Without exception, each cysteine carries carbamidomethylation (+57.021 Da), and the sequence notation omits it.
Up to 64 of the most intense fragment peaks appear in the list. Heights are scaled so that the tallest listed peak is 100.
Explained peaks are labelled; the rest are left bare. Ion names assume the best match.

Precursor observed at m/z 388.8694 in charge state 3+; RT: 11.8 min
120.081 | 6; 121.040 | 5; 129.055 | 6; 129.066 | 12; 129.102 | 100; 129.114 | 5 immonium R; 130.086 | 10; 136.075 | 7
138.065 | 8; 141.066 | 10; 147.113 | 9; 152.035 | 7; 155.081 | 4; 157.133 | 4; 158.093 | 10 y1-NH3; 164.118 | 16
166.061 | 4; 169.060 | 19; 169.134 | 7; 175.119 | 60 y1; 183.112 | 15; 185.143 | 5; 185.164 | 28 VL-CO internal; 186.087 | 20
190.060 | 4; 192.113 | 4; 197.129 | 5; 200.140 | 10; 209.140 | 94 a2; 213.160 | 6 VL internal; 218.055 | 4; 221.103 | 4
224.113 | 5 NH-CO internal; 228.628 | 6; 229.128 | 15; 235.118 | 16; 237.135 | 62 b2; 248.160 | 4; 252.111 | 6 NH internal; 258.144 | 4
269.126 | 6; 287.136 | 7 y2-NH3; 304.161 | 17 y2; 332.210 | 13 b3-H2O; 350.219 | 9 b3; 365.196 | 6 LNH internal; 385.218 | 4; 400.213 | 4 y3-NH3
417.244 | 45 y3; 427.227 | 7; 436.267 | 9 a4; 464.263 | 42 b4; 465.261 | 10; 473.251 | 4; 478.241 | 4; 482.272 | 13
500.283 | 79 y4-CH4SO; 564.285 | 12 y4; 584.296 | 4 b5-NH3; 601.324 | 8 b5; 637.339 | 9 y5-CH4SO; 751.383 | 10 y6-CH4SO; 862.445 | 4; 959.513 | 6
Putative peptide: HVLNHM[Oxidation]IER (0.99)
Modifications: oxidation on M6
Share of listed intensity explained: 57%
Backbone bonds with an ion: 7 of 8
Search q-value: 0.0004
Taxon: Gallus gallus
Precursor neutral mass: 1163.586 Da

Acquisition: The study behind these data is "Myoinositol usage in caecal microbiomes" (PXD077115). Sample source (organism): Gallus gallus. Experimental condition: material: enrichment culture cell pellet from caecal digesta; treatment: 13C-labelled myo-inositol, 1 mM; dose: 1 mM; time: 8 hour incubation; medium: anaerobic minimal medium, 39 °C. Protein digestion was performed with trypsin. Mass spectrometer Q Exactive HF, fragmentation HCD.